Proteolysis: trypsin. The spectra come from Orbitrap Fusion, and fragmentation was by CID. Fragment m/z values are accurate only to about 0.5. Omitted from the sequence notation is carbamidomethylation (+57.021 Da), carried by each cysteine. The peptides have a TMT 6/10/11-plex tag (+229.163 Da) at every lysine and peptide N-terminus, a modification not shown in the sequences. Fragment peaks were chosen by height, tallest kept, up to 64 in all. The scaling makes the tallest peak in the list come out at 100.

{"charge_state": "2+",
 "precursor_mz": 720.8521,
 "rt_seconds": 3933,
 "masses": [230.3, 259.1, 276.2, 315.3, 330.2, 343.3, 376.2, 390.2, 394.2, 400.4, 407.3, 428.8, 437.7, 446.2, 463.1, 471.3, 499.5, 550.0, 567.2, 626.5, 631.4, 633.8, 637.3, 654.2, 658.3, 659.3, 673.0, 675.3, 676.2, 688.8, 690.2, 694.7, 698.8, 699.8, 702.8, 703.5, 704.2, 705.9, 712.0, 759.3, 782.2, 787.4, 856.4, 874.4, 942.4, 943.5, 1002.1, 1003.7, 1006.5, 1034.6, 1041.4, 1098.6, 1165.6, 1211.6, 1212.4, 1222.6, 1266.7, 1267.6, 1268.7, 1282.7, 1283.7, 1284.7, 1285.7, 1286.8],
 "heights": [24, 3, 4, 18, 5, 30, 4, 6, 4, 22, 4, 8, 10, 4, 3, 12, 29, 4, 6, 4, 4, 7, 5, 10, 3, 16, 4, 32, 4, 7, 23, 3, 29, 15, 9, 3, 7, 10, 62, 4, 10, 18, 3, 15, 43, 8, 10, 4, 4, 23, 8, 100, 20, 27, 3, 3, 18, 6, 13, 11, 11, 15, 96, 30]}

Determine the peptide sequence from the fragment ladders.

The precursor m/z of 720.8521 at charge 2+ translates to a neutral mass of 1439.690 Da.

The y-ion series, read from the C-terminus, with a start of 19.018 (water plus a proton):
y2 276.2: +257.2 = tentatively A + W, or C(+57.02) + P, or E + Q, or R + T, order unknown
y3 407.3: +131.1 = M
y4 567.2: +159.9 = C(+57.02)
y5 654.2: +87.0 = S
y7 942.4: +288.2 = tentatively C(+57.02) + Q, order unknown
y8 1041.4: +99.0 = V
y9 1098.6: +57.2 = G
Last y ion to whole peptide (MH+): 342.1 = L/I with the terminal +229.16

b series, read from the N-terminus, beginning at a proton (1.007):
b1 343.3: +342.3 = L/I with the terminal +229.16
b2 400.4: +57.1 = G
b3 499.5: +99.1 = V
b5 787.4: +287.9 = tentatively C(+57.02) + Q, order unknown
b6 874.4: +87.0 = S
b7 1034.6: +160.2 = C(+57.02)
b8 1165.6: +131.0 = M
b9 1266.7: +101.1 = T
Whole peptide (MH+, less water) minus the last b ion: 156.0 = R

These singly charged ions give only part of the sequence: LGV(287.9 Da)SCMTR. Each L may be isoleucine.

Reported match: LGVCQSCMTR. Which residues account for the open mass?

- C(+57.02)Q: calculated 288.089, observed 287.9
The whole peptide comes to 1439.689 Da, against 1439.690 measured.

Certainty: very strong
Annotated peaks: y9 = 1098.6, precursor-H2O^2 = 712.0, y7 = 942.4, b1 = 343.3, b3 = 499.5, b7 = 1034.6, b2 = 400.4, b8 = 1165.6, b9 = 1266.7, b5 = 787.4, a1 = 315.3, b6 = 874.4, a3 = 471.3, y5 = 654.2, y7 13C = 943.5, y8 = 1041.4, b9 13C = 1267.6, y3-NH3 = 390.2, y4 = 567.2, y5-NH3 = 637.3, a4 = 631.4, a7 = 1006.5, y3 = 407.3, y9^2 = 550.0, y2 = 276.2